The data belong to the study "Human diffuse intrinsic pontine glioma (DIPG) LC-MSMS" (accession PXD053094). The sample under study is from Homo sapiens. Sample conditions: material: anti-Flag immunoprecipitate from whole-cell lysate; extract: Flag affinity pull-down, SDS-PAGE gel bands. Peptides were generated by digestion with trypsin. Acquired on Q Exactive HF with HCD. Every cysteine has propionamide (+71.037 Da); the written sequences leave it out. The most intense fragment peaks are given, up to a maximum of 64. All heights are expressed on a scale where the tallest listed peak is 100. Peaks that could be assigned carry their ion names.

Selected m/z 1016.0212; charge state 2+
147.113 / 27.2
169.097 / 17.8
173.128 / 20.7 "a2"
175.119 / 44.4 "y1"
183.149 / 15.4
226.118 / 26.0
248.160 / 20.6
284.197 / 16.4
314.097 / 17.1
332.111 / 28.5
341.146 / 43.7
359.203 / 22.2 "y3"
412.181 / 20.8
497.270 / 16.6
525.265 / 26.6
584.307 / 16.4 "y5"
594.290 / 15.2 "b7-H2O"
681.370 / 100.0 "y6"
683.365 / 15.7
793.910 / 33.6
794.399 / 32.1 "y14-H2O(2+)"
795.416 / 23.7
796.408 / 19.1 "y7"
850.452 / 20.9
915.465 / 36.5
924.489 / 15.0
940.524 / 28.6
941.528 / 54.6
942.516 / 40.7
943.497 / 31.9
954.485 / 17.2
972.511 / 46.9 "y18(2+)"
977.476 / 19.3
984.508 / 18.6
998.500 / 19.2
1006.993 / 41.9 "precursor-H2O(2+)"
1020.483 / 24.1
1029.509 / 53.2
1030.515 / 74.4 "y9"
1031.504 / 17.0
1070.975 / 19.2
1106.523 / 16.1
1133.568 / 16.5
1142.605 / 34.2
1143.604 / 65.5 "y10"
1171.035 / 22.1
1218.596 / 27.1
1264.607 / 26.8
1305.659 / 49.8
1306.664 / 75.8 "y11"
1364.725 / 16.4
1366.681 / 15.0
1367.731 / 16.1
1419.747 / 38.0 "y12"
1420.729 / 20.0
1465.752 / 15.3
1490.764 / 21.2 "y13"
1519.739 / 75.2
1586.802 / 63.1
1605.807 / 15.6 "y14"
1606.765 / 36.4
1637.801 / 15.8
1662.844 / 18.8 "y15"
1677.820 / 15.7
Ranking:
1. SLPAGDALYLSFN[+0.9840]PPQPSR (prob. 95%)
Molecular formula: C92H139N23O29
Precursor error: +8.3 ppm
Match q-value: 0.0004
Taxon: Homo sapiens
Order not fixed by the main ion series: L2-A4, S11-F12, P15-Q16, P17-S18